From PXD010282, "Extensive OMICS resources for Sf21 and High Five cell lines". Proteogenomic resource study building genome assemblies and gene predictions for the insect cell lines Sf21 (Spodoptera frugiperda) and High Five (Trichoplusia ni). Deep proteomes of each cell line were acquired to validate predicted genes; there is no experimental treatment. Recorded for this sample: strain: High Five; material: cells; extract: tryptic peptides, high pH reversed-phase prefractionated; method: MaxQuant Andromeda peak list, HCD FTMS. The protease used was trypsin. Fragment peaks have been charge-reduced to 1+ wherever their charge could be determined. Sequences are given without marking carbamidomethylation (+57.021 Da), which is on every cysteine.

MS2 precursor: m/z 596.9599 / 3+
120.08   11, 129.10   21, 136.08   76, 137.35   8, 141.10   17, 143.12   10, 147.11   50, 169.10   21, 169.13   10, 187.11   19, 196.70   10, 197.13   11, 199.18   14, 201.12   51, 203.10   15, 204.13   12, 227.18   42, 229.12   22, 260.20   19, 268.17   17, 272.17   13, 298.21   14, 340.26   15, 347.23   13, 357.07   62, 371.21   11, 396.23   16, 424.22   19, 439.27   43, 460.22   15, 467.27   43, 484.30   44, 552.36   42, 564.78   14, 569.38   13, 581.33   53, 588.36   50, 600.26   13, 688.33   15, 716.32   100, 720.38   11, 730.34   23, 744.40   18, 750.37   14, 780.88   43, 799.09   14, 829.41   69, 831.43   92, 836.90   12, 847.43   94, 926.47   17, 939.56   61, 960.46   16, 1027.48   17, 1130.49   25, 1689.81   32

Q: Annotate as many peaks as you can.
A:
147.11	y1
260.20	y2
347.23	y3
581.33	y5
744.40	y6
831.43	y7
960.46	y8
780.88	y13(2+)
1689.81	y14
229.12	b2
716.32	b6
829.41	b7
129.10	y1-H2O
836.90	y14-NH3(2+)
1027.48	b9-H2O
201.12	a2
688.33	a6
136.08	immonium Y

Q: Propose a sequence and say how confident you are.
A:
1. VESRN[Deamidated]ELESYAYSIK - strong